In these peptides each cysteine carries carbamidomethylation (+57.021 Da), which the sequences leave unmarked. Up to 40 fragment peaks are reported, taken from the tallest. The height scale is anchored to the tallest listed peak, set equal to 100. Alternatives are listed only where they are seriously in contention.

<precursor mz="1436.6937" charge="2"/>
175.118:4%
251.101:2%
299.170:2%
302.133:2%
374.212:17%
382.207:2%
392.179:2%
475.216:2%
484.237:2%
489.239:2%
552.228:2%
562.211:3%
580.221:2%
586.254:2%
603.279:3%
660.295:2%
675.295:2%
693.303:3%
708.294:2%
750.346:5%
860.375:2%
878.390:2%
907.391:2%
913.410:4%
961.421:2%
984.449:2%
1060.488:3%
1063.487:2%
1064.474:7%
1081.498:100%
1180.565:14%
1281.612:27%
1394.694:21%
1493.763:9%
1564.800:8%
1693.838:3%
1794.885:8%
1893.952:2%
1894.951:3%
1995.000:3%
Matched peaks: 175.118 is y1 | 374.212 is y3 | 489.239 is y4 | 603.279 is y5 | 750.346 is y6 | 913.410 is y7 | 984.449 is y8 | 1081.498 is y9 | 1180.565 is y10 | 1281.612 is y11 | 1394.694 is y12 | 1493.763 is y13 | 1564.800 is y14 | 1693.838 is y15 | 1794.885 is y16 | 1893.952 is y17 | 1995.000 is y18 | 302.133 is b3 | 580.221 is b5 | 693.303 is b6 | 878.390 is b8 | 586.254 is y5-NH3 | 1063.487 is y9-H2O | 1064.474 is y9-NH3 | 562.211 is b5-H2O | 675.295 is b6-H2O | 860.375 is b8-H2O | 961.421 is b9-H2O | 1060.488 is b10-H2O | 552.228 is a5 | 299.170 is int LGQ | 392.179 is int DYL | 708.294 is int PAYFND | 1894.951 is y17 iso1
Likeliest peptide: TAEDYLGQTVTEAVITVPAYFNDAQR (confidence 99%)
Chemical formula: C127H194N32O44
Monoisotopic mass: 2871.3927 Da
Precursor mass error: -6.9 ppm
Matched intensity: 96%
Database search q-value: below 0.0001
Protein: Chaperone protein DnaK (dnaK, A5FGL1)
Protein positions: 124-149
Taxon: Flavobacterium johnsoniae
Precursor neutral mass: 2871.373 Da
Order taken from the database: T1-E3, D4-Y5, G7-Q8, A24-Q25

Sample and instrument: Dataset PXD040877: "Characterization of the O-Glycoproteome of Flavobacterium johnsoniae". Sample source (organism): Flavobacterium johnsoniae UW101. The study characterises the O-glycoproteome of the gliding Bacteroidota bacterium Flavobacterium johnsoniae, identifying glycosylation sites and the major glycan structure. Cells were fractionated into membrane (cell envelope), soluble and culture fluid fractions. Each fraction was separated by SDS-PAGE into 12 bands and analysed. Recorded for this sample: strain: UW101; material: soluble fraction; extract: SDS-PAGE gel bands, trypsin digest. The digest was prepared with trypsin. Note that the instrument was Orbitrap Fusion Lumos.